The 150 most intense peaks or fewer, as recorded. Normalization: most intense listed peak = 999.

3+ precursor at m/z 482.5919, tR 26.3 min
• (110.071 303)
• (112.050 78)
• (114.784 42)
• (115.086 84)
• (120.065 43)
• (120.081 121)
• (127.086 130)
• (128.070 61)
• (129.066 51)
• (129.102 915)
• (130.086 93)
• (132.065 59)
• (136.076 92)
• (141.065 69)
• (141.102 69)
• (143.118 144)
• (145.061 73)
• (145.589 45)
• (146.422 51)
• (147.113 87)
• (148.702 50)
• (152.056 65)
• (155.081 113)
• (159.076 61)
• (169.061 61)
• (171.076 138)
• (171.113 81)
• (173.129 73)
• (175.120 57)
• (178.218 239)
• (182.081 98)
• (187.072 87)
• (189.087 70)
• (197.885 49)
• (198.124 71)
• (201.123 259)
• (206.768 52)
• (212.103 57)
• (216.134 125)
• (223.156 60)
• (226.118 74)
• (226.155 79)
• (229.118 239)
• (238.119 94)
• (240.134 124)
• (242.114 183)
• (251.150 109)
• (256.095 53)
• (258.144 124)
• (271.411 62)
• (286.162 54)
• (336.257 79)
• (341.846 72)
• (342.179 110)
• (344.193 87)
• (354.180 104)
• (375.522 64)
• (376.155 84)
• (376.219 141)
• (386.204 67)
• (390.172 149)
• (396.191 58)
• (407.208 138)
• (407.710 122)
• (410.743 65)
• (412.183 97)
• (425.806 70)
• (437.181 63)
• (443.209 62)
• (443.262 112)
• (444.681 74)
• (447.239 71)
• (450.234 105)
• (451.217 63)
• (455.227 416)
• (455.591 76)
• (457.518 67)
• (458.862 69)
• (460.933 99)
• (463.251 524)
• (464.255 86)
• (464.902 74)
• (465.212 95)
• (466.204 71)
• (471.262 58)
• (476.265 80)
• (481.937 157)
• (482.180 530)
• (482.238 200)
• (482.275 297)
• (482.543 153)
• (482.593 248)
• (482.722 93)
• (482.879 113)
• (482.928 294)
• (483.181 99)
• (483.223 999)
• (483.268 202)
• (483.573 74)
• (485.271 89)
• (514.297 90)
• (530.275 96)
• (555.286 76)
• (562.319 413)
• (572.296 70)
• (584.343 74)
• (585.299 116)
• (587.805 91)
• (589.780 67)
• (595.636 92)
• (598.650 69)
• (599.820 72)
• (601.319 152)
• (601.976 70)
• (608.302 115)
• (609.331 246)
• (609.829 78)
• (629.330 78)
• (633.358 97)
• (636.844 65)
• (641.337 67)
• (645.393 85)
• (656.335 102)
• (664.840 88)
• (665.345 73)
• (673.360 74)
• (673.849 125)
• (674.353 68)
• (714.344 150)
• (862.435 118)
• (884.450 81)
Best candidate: VEKQVNDAVSKGAT (0.99)
Chemical formula: C60H104N18O23; Theoretical neutral mass: 1444.7522 Da; Precursor mass error: +1.2 ppm; Share of listed intensity explained: 26%; Bond coverage: 10 of 13; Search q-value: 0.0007; From protein: Succinate-semialdehyde dehydrogenase, mitochondrial (ALDH5A1, P51649); Measured neutral mass: 1444.754 Da; Residues whose order the peaks leave open: K3-Q4, N6-D7, G12-A13
Ion assignments: 463.251: y5, 562.319: y6, 482.928: p(3+)+i, 201.123: a2, 482.593: p(3+), 609.331: y12(2+), 229.118: b2, 376.219: y4, 407.208: b7(2+), 673.849: y13(2+), 258.144: int(AVS), 240.134: int(AVS-18), 407.710: b7(2+)+i, 862.435: y9, 342.179: int(QVN), 633.358: y7, 485.271: b4, 664.840: y13-18(2+), 344.193: int(SKGA), 464.255: y5+i, 884.450: b8, 609.829: y12(2+)+i, 584.343: b5, 665.345: y13-18(2+)+i, 599.820: b11(2+), 674.353: y13(2+)+i, 386.204: int(EKQ), 120.065: y1

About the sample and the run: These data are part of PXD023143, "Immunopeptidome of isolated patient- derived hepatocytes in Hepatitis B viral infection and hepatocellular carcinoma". The biological source of the sample is Homo sapiens. Sample conditions: extract: HLA-I bound peptides (immunoprecipitation). Which protease was used? None; the peptides were measured undigested. Note that the data were acquired on Orbitrap Fusion Lumos with HCD fragmentation.